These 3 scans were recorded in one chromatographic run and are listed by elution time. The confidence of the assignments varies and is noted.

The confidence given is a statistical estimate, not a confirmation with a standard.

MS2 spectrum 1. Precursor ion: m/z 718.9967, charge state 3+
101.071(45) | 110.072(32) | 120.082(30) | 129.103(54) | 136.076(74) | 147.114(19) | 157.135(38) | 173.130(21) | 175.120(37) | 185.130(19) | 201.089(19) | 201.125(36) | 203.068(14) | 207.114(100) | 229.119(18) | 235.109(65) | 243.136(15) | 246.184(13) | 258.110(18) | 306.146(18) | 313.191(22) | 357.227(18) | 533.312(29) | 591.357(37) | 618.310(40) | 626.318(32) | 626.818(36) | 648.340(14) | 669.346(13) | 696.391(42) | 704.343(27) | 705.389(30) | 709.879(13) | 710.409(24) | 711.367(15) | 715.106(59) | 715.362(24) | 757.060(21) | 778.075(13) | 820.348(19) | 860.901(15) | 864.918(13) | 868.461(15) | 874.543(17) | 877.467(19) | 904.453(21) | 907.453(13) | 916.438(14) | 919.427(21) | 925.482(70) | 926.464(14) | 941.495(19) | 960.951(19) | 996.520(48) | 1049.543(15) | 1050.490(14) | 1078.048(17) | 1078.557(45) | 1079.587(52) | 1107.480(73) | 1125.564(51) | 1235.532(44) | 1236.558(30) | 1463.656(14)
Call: unknown
A peptide near this m/z would explain some peaks: ALQEAGYNPFSLK, charge 2, m/z 719.38; its peaks: y1 147.114, b2 185.130, y6 705.389, y7 868.461, y8 925.482, y9 996.520, y10 1125.564

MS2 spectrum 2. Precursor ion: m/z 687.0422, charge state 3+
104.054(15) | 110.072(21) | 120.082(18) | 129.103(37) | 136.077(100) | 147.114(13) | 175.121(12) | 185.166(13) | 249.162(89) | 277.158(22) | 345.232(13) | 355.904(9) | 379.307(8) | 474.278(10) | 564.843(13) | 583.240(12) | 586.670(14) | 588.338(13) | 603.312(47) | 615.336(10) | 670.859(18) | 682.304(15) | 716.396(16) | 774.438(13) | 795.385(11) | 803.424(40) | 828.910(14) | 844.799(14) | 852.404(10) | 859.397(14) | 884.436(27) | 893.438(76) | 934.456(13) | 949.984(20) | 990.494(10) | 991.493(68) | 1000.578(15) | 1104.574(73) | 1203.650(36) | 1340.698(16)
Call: unassigned
A peptide near this m/z would explain some peaks: YLENMAHVLGMSLEELGR, charge 3, m/z 688.01; its peaks: y1 175.121, y5 603.312, y6 716.396, y7 803.424, y9 991.493, y10 1104.574, y12 1340.698

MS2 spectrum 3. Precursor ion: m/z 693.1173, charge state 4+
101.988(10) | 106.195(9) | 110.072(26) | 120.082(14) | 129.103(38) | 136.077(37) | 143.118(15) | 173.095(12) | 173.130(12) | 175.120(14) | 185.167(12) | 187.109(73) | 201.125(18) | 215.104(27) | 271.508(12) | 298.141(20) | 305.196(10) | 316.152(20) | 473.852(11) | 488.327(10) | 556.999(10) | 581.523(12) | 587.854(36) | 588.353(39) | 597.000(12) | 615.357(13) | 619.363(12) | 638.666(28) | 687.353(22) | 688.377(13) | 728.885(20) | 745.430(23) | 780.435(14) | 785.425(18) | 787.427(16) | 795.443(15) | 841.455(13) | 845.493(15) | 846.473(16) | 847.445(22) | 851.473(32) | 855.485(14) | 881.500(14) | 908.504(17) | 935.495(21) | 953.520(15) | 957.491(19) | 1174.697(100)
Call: no confident match

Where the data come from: This sample is of Acididesulfobacillus acetoxydans origin. The sample: strain: DSM 29876; material: cells; medium: anoxic basal medium with glycerol and yeast extract; time: mid-exponential phase; treatment: nitrate as electron acceptor (20 mM nitrate). Protease for the digest: trypsin. Measured on Orbitrap Exploris 480 (HCD).